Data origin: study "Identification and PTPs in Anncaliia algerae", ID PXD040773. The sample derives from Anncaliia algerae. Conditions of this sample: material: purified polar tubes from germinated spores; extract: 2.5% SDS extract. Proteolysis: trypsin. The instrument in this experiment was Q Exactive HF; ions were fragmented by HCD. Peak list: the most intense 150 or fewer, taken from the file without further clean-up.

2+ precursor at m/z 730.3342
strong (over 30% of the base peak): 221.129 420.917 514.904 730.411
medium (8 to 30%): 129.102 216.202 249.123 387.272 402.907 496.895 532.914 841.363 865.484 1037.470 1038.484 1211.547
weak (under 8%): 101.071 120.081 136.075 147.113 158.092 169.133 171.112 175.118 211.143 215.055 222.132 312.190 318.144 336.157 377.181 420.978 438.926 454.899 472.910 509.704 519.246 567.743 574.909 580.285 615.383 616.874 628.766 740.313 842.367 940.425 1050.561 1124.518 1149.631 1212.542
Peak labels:
175.118 y1 +R
580.285 y5
740.313 y6 +C[+57.0215]
841.363 y7 +T
940.425 y8 +V
1037.470 y9 +P
519.246 y9^2
1124.518 y10 +S
1211.547 y11 +S
249.123 b2 +TF
336.157 b3 +S
158.092 y1-NH3
318.144 b3-H2O
221.129 a2
120.081 immonium F
222.132 a2 isotope
842.367 y7 isotope
1212.542 y11 isotope
Proposed peptide: TFSSPVTC[+57.0215]GSFNR
Probability correct: 0.99
Alternative assignments: none
Formula: C62H94N18O21S; Mass error: -1.6 ppm; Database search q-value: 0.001; From protein: Uncharacterized protein (H312_01062, A0A059F3B1); Taxon: Anncaliia algerae